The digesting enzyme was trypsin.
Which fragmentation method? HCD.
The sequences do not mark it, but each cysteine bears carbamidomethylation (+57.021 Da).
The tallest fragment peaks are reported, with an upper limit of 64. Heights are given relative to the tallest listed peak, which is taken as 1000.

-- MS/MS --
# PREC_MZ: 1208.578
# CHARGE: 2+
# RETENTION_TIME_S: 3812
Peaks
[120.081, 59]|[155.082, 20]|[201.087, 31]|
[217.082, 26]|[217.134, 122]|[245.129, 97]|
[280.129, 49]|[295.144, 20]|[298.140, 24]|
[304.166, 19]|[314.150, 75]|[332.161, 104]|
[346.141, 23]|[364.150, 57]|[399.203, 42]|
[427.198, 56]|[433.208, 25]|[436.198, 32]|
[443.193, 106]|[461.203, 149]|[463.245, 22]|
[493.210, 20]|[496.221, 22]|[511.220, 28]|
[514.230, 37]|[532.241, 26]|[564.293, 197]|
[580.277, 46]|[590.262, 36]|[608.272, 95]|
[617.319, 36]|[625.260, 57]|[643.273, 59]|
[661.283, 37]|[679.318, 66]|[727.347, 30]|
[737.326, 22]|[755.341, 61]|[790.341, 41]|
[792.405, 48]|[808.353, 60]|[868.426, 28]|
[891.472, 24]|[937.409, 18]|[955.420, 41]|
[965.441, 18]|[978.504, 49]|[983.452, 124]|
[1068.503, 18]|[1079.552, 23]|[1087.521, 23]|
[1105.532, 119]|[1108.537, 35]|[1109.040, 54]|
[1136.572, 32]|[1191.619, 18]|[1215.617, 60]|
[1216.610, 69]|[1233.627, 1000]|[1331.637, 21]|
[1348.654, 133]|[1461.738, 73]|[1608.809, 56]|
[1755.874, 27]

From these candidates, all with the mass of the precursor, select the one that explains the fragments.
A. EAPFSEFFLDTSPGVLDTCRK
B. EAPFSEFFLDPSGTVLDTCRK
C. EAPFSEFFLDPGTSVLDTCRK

C; EAPFSEFFLDPGTSVLDTCRK.

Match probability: 99%
Marked peaks: 120.08 [imm(F)], 155.08 [internal PG], 201.09 [b2], 217.08 [internal SE], 217.13 [internal PF-CO], 245.13 [internal PF], 280.13 [b3-H2O], 295.14 [internal FF], 298.14 [b3], 314.15 [internal PFS-H2O], 332.16 [internal PFS], 346.14 [internal FSE-H2O], 364.15 [internal FSE], 427.20 [b4-H2O], 461.20 [internal PFSE], 463.25 [y3], 511.22 [internal FSEF], 514.23 [b5-H2O], 532.24 [b5], 564.29 [y4], 608.27 [internal PFSEF], 617.32 [y11++], 643.27 [b6-H2O], 661.28 [b6], 679.32 [y5], 755.34 [internal PFSEFF], 790.34 [b7-H2O], 792.41 [y6], 808.35 [b7], 891.47 [y7], 937.41 [b8-H2O], 955.42 [b8], 978.50 [y8], 1068.50 [b9], 1079.55 [y9], 1108.54 [y19++], 1109.04 [y19++ 13C], 1136.57 [y10], 1215.62 [y11-H2O], 1216.61 [y11-NH3], 1233.63 [y11], 1331.64 [y12-NH3], 1348.65 [y12], 1461.74 [y13], 1608.81 [y14], 1755.87 [y15]